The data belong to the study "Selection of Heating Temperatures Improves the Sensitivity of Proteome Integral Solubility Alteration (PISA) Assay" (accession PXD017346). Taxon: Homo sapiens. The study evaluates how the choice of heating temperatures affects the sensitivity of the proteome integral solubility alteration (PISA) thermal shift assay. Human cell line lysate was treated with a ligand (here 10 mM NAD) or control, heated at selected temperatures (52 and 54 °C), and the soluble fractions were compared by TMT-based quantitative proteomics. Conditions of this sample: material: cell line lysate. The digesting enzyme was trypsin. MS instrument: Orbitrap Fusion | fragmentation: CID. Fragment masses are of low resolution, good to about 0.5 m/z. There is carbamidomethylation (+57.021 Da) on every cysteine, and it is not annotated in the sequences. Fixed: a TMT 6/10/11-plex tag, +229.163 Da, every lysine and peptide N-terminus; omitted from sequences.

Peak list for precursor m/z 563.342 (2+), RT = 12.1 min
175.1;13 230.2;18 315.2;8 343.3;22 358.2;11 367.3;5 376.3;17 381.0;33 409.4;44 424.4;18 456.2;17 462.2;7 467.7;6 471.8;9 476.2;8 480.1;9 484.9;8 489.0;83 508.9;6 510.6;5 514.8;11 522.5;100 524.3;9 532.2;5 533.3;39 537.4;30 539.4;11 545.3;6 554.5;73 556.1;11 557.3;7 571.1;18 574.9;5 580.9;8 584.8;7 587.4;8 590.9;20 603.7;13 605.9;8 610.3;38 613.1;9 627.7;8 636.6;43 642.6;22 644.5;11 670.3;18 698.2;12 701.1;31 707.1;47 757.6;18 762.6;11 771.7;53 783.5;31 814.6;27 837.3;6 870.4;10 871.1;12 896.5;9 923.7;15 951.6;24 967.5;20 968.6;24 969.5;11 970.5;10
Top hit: LIMGIGHR - high
Molecular formula: C47[13C]4H89N14[15N]O11S | Theoretical neutral mass: 1124.6691 Da | Matched intensity: 22% | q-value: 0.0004 | Species: Homo sapiens | Neutral mass: 1124.669 Da
Peak annotations:
  175.1 y(1)
  315.2 a(1)
  343.3 b(1)
  456.2 b(2)
  539.4 y(5)
  554.5 precursor-H2O²⁺
  587.4 b(3)
  644.5 b(4)
  670.3 y(6)
  757.6 b(5)
  783.5 y(7)
  814.6 b(6)
  951.6 b(7)